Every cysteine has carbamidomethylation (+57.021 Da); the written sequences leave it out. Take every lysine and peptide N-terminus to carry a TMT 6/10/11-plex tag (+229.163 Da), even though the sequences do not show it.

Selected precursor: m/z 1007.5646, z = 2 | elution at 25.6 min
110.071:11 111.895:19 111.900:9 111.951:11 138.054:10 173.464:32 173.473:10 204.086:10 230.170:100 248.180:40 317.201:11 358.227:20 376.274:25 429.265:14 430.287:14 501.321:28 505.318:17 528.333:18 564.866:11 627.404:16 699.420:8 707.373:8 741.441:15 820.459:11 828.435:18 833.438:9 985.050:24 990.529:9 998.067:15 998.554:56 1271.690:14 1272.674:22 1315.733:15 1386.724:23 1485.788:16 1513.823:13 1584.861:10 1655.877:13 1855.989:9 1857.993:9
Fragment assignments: 376.274 [y1], 505.318 [y2], 707.373 [y4], 820.459 [y5], 1315.733 [y10], 1513.823 [y12], 1584.861 [y13], 317.201 [b1], 430.287 [b2], 501.321 [b3], 699.420 [b5], 230.170 [intact tag]
Possible peptides:
#1 SIAPTPAVEVLSDEK | 90%
Mods: only the fixed ones; Explained intensity: 35%; Backbone bonds with an ion: 8 of 14; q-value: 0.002; Source protein: NAD-specific glutamate dehydrogenase (CTHT_0027020, G0S6V6); Residues: 505-519; Observed mass: 2013.115 Da; Termini: one end was not made by the enzyme; Stretches of unproven order: P4-T5, P6-V10, S12-D13

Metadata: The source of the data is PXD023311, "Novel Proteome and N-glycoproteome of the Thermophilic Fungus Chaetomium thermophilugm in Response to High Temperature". The sample derives from Thermochaetoides thermophila. Sample details: strain: CGMCC 3.17990; material: mycelium; medium: CCM medium; time: 3 days growth; temperature: 30, 50 and 55 °C mixed in one TMT set; fraction: 12. The sample was digested using trypsin. Which instrument and fragmentation? Q Exactive Plus and HCD.